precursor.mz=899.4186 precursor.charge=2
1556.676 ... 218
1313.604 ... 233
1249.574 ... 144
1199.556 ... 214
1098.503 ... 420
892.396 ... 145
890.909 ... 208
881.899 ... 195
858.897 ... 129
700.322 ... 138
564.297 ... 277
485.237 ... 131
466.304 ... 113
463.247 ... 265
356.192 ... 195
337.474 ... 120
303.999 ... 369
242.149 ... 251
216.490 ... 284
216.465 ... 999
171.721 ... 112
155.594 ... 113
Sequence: LQNENTGGSM(ox)SVTSQTK
P(correct): 0.90
Elemental formula: C70H120N22O31S | Calculated monoisotopic mass: 1796.8211 Da | Bonds covered: 7 of 16 | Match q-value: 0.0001 | Organism: Bos taurus | Order taken from the database: L1-Q2, G7-V12, S14-K17
Assigned peaks: y11 (1098.503), y5 (564.297), y4 (463.247), b2 (242.149), y13 (1313.604), y15 (1556.676), y12 (1199.556), parent-17^2 (890.909), b3 (356.192), b6 (700.322), b4 (485.237)

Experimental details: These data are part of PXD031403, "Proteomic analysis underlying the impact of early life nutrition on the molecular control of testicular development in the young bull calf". Derived from Bos taurus. Recorded for this sample: material: testes parenchyma. The proteins had been digested by trypsin. The peptide ions were fragmented by HCD; the mass spectrometer was Q Exactive.